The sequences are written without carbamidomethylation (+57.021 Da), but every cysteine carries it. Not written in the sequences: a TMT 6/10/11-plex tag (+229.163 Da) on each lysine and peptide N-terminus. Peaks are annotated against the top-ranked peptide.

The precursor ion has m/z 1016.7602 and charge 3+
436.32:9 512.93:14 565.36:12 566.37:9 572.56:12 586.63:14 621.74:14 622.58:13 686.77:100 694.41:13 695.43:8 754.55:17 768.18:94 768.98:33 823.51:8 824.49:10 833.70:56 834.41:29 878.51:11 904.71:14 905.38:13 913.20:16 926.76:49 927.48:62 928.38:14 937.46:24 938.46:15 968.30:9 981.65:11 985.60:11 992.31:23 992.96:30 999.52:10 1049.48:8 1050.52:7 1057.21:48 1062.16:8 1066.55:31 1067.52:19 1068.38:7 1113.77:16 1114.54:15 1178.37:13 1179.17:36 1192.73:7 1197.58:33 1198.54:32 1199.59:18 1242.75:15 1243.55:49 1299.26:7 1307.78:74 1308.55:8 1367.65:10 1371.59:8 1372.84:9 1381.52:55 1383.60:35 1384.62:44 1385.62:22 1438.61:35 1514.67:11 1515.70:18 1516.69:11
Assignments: y_3 at 436.32, y_4 at 565.36, y_5 at 694.41, y_6 at 823.51, y_7 at 937.46, y_8 at 1066.55, y_9 at 1197.58, y_10 at 1383.60, y_11 at 1514.67, b_6 at 927.48, b_7(2+) at 512.93, b_8(2+) at 586.63, b_10(2+) at 686.77, b_11(2+) at 768.18, b_12(2+) at 833.70, b_13(2+) at 926.76, b_14(2+) at 992.31, b_16(2+) at 1113.77, b_17(2+) at 1178.37, y_8-NH3 at 1049.48, b_12-H2O(2+) at 824.49, b_18(2+) or b_9 at 1242.75, b_10 or b_20-H2O(2+) at 1371.59, y_5+i at 695.43, b_6+i at 928.38, y_7+i at 938.46, y_8+i at 1067.52
Potential peptides:
#1 SHEDDNPFAEYMWMENEEEFNR	99%
Precursor error: +1.5 ppm | Matched intensity: 48% | Organism: Homo sapiens | Neutral mass: 3047.259 Da | Peptide ends: one end was not made by the enzyme | Residues the ladder does not order: S1-N6, A9-E10, F20-R22

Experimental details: Sample origin: Homo sapiens. Sample details: run type: fraction series; strain: Jurkat; material: cells; health: T-cell acute lymphoblastic leukemia cell line; time: 4 hours; tmt channels: vehicle (DMSO) x3, ALV1 1 µM, ALV2 1 µM; fraction: 16. Digestion of the proteins employed trypsin. MS/MS on Orbitrap Fusion Lumos, fragmentation by CID. MS2 resolution: low (0.5 m/z tolerance).